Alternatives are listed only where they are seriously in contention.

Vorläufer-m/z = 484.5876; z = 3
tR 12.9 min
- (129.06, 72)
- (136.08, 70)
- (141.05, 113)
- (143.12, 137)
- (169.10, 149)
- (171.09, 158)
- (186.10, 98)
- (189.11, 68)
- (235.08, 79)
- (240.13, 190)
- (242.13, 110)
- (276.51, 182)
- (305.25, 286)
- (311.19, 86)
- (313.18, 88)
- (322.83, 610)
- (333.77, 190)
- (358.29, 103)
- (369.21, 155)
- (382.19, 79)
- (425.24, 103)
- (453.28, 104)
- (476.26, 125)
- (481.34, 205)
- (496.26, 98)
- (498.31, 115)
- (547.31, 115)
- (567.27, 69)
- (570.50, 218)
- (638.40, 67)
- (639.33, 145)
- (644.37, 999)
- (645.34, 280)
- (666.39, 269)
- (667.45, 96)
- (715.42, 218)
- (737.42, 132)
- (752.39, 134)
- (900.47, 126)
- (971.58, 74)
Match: VAAAPAAGGAAPAAEEK
Assignment confidence: secure
Molecular formula: C62H102N18O22; Calculated mass: 1450.7416 Da; Precursor error: -0.4 ppm; Intensity explained: 75%; Bonds covered: 11 of 16; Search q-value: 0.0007; Precursor neutral mass: 1450.741 Da; Residues whose order the peaks leave open: V1-A2, P5-A6, A14-K17
Identified fragments:
- (129.06, 72) [y1-H2O]
- (136.08, 70) [unknown]
- (141.05, 113) [unknown]
- (143.12, 137) [a2]
- (169.10, 149) [unknown]
- (171.09, 158) [b2]
- (186.10, 98) [unknown]
- (189.11, 68) [unknown]
- (235.08, 79) [unknown]
- (240.13, 190) [unknown]
- (242.13, 110) [b3]
- (276.51, 182) [unknown]
- (305.25, 286) [b8^2]
- (311.19, 86) [unknown]
- (313.18, 88) [b4]
- (322.83, 610) [y6^2]
- (333.77, 190) [b9^2]
- (358.29, 103) [y7^2]
- (369.21, 155) [b10^2]
- (382.19, 79) [a5]
- (425.24, 103) [unknown]
- (453.28, 104) [b12^2 or a6]
- (476.26, 125) [y4]
- (481.34, 205) [b6]
- (496.26, 98) [unknown]
- (498.31, 115) [unknown]
- (547.31, 115) [y5]
- (567.27, 69) [unknown]
- (570.50, 218) [y13^2]
- (638.40, 67) [a9]
- (639.33, 145) [unknown]
- (644.37, 999) [y6]
- (645.34, 280) [y6+i]
- (666.39, 269) [b9]
- (667.45, 96) [b9+i]
- (715.42, 218) [y7]
- (737.42, 132) [b10]
- (752.39, 134) [unknown]
- (900.47, 126) [y10]
- (971.58, 74) [y11]

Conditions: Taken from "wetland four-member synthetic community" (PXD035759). Enzyme: trypsin. Instrument used: LTQ Orbitrap Elite. Fragmentation used: HCD. Fragments were measured at unit resolution, so match them within 0.5 m/z.